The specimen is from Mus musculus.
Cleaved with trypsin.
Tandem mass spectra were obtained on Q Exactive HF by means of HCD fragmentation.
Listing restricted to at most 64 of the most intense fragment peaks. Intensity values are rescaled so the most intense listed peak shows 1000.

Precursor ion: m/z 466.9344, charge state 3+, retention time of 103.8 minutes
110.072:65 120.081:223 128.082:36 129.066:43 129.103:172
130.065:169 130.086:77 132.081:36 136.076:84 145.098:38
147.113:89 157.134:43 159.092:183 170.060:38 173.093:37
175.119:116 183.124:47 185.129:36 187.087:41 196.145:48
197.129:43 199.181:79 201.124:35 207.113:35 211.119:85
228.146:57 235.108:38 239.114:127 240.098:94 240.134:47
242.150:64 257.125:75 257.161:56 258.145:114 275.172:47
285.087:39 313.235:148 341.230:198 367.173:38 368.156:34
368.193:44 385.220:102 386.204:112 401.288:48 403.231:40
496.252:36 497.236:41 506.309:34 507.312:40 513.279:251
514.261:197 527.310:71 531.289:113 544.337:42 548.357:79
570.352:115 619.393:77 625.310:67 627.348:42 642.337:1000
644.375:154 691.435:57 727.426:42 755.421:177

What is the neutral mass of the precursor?
Computed: 1397.781 Da. Method: (m/z − 1.00728) × 3.

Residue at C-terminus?
Lysine [K].

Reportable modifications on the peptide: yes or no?
Negative.

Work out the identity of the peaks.
129.103 -> y1-H2O, 130.086 -> y1-NH3, 147.113 -> y1, 157.134 -> internal AI-CO, 159.092 -> W immonium, 185.129 -> internal AI, 211.119 -> b2-NH3, 228.146 -> b2, 242.150 -> internal LQ, 257.125 -> internal QQ, 257.161 -> y2-H2O, 258.145 -> y2-NH3, 275.172 -> y2, 313.235 -> a3, 341.230 -> b3, 385.220 -> y3-H2O, 386.204 -> y3-NH3, 403.231 -> y3, 513.279 -> y4-H2O, 514.261 -> y4-NH3, 527.310 -> b4, 531.289 -> y4, 625.310 -> b5-NH3, 627.348 -> y5-NH3, 642.337 -> b5, 644.375 -> y5, 727.426 -> a6, 755.421 -> b6

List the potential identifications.
RAIWDLLQQQK
Assignment confidence: 99%